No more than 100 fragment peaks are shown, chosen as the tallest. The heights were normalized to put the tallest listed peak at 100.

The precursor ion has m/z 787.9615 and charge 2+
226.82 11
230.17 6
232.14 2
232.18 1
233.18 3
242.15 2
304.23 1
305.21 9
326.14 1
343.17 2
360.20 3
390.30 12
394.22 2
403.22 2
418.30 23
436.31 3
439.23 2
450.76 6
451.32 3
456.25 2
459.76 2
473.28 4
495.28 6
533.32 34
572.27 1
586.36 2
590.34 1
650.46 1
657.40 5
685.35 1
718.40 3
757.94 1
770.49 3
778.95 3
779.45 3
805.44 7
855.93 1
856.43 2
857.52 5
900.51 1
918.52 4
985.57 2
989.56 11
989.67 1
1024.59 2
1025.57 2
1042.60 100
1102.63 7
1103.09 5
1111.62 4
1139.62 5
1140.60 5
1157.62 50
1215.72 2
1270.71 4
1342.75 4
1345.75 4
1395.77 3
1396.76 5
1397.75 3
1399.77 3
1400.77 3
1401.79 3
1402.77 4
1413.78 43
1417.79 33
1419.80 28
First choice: [+304.2071]-IN[+0.9840]GQSIAILQGR
Probability: 0.99
Runners-up: n/a
Modified residues: a TMTpro tag on the N-terminus and deamidation on N2; Formula: C62[13C]7H120N18[15N]2O21; Bonds covered: 10 of 11; Protein's organism: Bdellovibrio bacteriovorus; Order taken from the database: G11-R12
Peak assignments: 232.14 (y2) | 360.20 (y3) | 473.28 (y4) | 586.36 (y5) | 657.40 (y6) | 770.49 (y7) | 857.52 (y8) | 985.57 (y9) | 1042.60 (y10) | 1157.62 (y11) | 418.30 (b1) | 533.32 (b2) | 590.34 (b3) | 718.40 (b4) | 805.44 (b5) | 918.52 (b6) | 989.56 (b7) | 1102.63 (b8) | 1215.72 (b9) | 343.17 (y3-NH3) | 456.25 (y4-NH3) | 1024.59 (y10-H2O) | 1025.57 (y10-NH3) | 1139.62 (y11-H2O) | 1140.60 (y11-NH3) | 900.51 (b6-H2O) | 390.30 (a1) | 778.95 (precursor-H2O^2+) | 779.45 (precursor-NH3^2+) | 242.15 (internal LQ) | 305.21 (tag ion)

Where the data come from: Proteins were cut into peptides with trypsin. Tandem mass spectra were obtained on Orbitrap Fusion Lumos.